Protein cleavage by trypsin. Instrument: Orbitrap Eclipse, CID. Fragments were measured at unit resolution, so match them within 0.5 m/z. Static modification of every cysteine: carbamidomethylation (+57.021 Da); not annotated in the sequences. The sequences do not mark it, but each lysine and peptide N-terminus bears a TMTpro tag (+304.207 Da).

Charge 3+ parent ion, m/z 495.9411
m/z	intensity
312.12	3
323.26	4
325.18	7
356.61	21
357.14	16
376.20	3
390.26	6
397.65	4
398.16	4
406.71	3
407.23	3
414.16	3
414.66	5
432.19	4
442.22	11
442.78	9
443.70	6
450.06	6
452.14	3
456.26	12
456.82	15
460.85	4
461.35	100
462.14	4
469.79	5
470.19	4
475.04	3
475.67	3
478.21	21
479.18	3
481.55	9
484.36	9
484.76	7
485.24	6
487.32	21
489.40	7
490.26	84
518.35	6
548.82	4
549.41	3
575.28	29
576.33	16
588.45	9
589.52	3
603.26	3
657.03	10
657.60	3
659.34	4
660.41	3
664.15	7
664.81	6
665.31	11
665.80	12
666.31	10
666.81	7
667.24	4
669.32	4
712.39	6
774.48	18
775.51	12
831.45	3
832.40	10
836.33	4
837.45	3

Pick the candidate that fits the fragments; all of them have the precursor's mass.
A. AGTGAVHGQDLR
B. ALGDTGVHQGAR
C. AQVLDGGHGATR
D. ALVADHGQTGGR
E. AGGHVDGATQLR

Answer: D, ALVADHGQTGGR.

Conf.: 0.99
Fragment assignments: {"y7 2+": 356.61, "b1": 376.20, "y4": 390.26, "b6 2+": 456.26, "a2": 461.35, "b2": 489.40, "precursor-H2O 3+": 490.26, "y5": 518.35, "y6": 575.28, "b3": 588.45, "b3 isotope": 589.52, "b4": 659.34, "y7": 712.39, "b5": 774.48}